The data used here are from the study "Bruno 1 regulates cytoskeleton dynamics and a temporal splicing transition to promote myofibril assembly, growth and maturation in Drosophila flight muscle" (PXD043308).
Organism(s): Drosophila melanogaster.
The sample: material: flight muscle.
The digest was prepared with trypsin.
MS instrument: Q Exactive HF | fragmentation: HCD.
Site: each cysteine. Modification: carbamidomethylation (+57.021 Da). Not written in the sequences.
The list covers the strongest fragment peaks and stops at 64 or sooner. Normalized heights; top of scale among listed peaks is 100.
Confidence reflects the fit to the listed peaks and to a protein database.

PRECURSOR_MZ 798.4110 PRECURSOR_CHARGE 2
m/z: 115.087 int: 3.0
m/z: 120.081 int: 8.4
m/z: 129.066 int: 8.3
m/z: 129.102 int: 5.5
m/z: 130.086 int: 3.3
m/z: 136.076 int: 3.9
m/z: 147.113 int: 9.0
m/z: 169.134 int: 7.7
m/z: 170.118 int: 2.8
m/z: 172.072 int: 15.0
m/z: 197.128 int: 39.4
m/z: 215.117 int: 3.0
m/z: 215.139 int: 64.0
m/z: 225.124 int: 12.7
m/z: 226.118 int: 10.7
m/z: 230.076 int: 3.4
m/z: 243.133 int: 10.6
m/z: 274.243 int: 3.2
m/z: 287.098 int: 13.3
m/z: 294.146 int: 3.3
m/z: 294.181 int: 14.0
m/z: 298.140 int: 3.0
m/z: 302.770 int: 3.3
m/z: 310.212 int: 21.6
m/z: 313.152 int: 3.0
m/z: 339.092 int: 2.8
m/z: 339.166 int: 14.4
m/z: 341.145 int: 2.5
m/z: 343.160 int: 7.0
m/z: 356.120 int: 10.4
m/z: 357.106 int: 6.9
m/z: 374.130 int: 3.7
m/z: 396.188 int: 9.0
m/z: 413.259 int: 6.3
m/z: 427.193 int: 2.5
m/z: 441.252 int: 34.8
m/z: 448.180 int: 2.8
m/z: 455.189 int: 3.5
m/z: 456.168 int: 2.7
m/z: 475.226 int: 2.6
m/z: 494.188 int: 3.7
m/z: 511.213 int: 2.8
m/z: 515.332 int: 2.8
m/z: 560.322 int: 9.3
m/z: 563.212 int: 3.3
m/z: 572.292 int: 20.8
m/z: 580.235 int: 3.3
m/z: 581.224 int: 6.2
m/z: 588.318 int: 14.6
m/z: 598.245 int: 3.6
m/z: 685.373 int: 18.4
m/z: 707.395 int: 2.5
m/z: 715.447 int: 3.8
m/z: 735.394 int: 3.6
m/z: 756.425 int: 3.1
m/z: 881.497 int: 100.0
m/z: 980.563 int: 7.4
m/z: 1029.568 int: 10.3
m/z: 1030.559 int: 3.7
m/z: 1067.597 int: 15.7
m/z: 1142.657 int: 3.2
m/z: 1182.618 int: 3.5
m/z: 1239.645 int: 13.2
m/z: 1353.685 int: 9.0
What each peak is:
120.081 → Imm-F
129.102 → y1-H2O
130.086 → y1-NH3
147.113 → y1
169.134 → internal VP-CO
172.072 → internal NG
197.128 → internal VP
215.139 → a2
225.124 → b2-H2O
243.133 → b2
287.098 → internal NGD
294.181 → y2
310.212 → internal PVL
339.166 → b3-H2O
374.130 → internal NGDS
396.188 → b4-H2O
441.252 → y3
511.213 → b5-H2O
572.292 → y4
588.318 → internal PVLMF
598.245 → b6-H2O
685.373 → y5
735.394 → internal PVLMFF
881.497 → y7
980.563 → y8
1067.597 → y9
1182.618 → y10
1239.645 → y11
1353.685 → y12
Suggested sequence: EINGDSVPVLMFFK - 0.99
Chemical formula: C74H114N16O21S | Calculated mass: 1594.8065 Da | Mass error: +0.6 ppm | Cleavages seen: 11 of 13 | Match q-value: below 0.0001 | Measured neutral mass: 1594.807 Da